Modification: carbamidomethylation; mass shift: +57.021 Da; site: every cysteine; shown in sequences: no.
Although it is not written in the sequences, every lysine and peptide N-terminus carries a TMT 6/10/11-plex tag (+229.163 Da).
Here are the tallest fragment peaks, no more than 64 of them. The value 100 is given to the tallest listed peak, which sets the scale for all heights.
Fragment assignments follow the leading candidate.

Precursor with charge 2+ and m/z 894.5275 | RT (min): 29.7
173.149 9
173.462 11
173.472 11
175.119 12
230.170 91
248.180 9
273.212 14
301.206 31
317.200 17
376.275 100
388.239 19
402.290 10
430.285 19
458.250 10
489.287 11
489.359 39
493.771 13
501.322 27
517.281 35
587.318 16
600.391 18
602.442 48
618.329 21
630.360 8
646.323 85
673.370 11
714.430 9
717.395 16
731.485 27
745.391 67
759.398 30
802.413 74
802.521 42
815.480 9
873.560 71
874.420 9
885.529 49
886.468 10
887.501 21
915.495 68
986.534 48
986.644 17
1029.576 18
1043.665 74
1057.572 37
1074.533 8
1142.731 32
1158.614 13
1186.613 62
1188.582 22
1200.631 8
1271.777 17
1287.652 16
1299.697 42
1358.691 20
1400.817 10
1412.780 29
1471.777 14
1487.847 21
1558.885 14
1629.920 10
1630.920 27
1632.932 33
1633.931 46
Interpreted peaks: 376.275 is y1, 489.359 is y2, 602.442 is y3, 731.485 is y4, 802.521 is y5, 873.560 is y6, 986.644 is y7, 1043.665 is y8, 1142.731 is y9, 1271.777 is y10, 1400.817 is y11, 1487.847 is y12, 301.206 is b1, 388.239 is b2, 517.281 is b3, 646.323 is b4, 745.391 is b5, 802.413 is b6, 915.495 is b7, 986.534 is b8, 1057.572 is b9, 1186.613 is b10, 1299.697 is b11, 1412.780 is b12, 273.212 is a1, 489.287 is a3, 618.329 is a4, 717.395 is a5, 887.501 is a7, 885.529 is p-H2O^2, 230.170 is whole tag
Best hit: ASEEVGIAAELIK, probability 99%
Calculated mass: 1787.0446 Da
Precursor error: -2.3 ppm
Explained intensity: 72%
Bonds covered: 12 of 12
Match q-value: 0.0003
Likely interfering peptide: SIAVNTVDEALEAAR (2+, m/z 894.49): 175.119 is y1, 430.285 is b2, 501.322 is b3, 600.391 is b4, 630.360 is y6, 714.430 is b5, 759.398 is y7, 815.480 is b6, 874.420 is y8, 1029.576 is b8, 1074.533 is y10, 1158.614 is b9, 1188.582 is y11, 1287.652 is y12, 1358.691 is y13, 1471.777 is b12

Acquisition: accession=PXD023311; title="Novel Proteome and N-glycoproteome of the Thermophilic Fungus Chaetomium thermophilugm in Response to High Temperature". The sample was prepared from Thermochaetoides thermophila. Experimental condition: strain: CGMCC 3.17990; material: mycelium; medium: CCM medium; time: 3 days growth; temperature: 30, 50 and 55 °C mixed in one TMT set; fraction: 11. Enzyme used for proteolysis: trypsin. Mass spectrometer: Q Exactive Plus. Fragmentation method: HCD.